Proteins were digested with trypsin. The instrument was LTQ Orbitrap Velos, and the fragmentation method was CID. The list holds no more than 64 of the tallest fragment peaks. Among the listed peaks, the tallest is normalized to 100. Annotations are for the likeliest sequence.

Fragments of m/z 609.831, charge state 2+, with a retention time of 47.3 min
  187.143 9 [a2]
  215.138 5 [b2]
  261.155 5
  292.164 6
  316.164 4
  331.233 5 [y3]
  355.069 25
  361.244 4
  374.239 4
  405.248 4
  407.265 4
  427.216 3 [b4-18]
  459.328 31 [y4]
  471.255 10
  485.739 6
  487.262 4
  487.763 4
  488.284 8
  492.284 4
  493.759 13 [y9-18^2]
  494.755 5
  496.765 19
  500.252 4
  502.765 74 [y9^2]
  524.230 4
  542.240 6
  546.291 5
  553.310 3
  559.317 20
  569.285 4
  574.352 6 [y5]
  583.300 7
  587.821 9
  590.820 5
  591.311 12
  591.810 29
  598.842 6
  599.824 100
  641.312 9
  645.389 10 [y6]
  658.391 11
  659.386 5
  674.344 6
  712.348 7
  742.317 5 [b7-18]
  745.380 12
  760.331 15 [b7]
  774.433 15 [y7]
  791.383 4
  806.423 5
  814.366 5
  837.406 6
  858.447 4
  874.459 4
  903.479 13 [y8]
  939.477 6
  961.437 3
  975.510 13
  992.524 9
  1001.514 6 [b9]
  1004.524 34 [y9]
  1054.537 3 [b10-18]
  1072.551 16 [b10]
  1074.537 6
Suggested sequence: TLTEEAN(+0.98)KLAK
Match probability: 99%
PTMs: deamidation on N7
Intensity explained: 37%
Bonds covered: 9 of 10
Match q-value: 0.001
Neutral mass: 1217.647 Da
Order not fixed by the main ion series: T1-L2